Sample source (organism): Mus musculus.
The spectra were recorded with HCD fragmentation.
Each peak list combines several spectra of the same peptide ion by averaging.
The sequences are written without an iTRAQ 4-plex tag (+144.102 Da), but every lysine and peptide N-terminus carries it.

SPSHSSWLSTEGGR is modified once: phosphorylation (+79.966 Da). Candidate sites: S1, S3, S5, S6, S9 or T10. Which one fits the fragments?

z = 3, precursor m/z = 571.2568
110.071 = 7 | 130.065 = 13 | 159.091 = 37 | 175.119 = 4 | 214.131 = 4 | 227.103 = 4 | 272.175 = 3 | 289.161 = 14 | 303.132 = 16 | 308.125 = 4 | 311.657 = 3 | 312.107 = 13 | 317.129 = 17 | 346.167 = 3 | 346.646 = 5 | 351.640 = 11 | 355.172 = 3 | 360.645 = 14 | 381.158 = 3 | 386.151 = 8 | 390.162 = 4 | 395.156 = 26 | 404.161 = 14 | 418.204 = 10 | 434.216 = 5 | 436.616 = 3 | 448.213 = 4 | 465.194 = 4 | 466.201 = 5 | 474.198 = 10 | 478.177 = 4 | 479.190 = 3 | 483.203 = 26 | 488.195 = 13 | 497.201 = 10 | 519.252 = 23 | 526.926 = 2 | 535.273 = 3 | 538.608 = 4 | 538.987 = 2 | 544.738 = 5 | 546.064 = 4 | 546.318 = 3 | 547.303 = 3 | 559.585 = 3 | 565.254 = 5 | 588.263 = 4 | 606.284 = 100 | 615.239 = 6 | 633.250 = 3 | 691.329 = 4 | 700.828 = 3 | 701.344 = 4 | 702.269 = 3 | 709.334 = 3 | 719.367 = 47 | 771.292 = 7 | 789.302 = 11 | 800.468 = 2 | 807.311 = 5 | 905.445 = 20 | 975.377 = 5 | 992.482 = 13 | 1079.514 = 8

Site = S1; peptide = S(ph)PSHSSWLSTEGGR. Fits S1, not S3: b_1 at 312.107 and y_13^2 at 700.828. S1, not S5, is consistent with b_1 at 312.107, b_4^2 at 317.129 and y_10 at 1079.514. What is seen for b_4^2 at 317.129, b_5^2 at 360.645 and y_9 at 992.482 fits S1 and does not fit S6.

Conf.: 99%
Peak assignments: 110.071 [imm H], 159.091 [imm W], 175.119 [y_1], 214.131 [y_2-18], 289.161 [y_3], 308.125 [b_4-18^2], 311.657 [b_5-98^2], 312.107 [b_1], 317.129 [b_4^2], 351.640 [b_5-18^2], 355.172 [b_6-98^2], 360.645 [b_5^2], 395.156 [b_6-18^2], 404.161 [b_6^2], 418.204 [y_4], 448.213 [b_7-98^2], 478.177 [b_3-18], 488.195 [b_7-18^2], 497.201 [b_7^2], 519.252 [y_5], 535.273 [b_4-98], 544.738 [b_8-18^2], 565.254 [prec-18^3], 606.284 [y_6], 615.239 [b_4-18], 633.250 [b_4], 700.828 [y_13^2], 702.269 [b_5-18], 709.334 [b_6-98], 719.367 [y_7], 789.302 [b_6-18], 807.311 [b_6], 905.445 [y_8], 975.377 [b_7-18], 992.482 [y_9], 1079.514 [y_10]